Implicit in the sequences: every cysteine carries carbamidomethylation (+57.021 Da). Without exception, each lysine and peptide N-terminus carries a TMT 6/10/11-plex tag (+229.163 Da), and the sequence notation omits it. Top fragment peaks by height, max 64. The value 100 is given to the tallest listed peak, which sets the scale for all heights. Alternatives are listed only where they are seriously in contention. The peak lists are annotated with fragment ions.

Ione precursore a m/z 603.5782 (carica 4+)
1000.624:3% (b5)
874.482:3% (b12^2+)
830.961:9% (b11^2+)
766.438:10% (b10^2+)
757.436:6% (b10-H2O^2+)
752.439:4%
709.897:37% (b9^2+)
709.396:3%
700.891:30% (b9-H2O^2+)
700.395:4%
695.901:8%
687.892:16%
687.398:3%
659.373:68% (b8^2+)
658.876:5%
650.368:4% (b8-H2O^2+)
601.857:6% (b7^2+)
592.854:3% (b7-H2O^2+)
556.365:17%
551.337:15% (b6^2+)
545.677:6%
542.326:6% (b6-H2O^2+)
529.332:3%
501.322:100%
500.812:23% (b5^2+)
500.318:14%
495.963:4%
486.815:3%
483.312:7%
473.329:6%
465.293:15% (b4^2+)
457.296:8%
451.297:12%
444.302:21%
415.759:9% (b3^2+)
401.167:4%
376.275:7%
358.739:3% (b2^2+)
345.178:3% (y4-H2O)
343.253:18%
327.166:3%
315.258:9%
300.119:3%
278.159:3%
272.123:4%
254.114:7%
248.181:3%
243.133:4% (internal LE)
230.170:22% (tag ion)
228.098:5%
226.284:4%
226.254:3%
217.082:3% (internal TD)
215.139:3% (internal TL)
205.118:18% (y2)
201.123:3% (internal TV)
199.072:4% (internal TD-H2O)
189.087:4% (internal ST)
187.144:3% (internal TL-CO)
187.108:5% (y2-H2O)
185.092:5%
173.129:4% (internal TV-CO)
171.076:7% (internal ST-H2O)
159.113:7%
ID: KENVATTDTLESTTVGTSV
Estimated confidence: 0.99
Other contenders: -
Formula: C96[13C]8H177N23[15N]2O39
Monoisotopic mass: 2410.2845 Da
Bonds covered: 12 of 18
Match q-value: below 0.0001
Protein match: Lysine--tRNA ligase (KARS1, Q15046)
Position in protein: 579-597
Species: Homo sapiens
Precursor neutral mass: 2410.284 Da
Order not fixed by the main ion series: K1-E2, T13-T17, S18-V19

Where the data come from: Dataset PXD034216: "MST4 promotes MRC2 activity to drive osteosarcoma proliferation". The sample originates from Homo sapiens. The sample: strain: SaOS-2; material: osteosarcoma cells; tmt mix: MST4 overexpression and empty vector control, three replicates each. The digesting enzyme was trypsin. Which instrument and fragmentation? Orbitrap Fusion and HCD.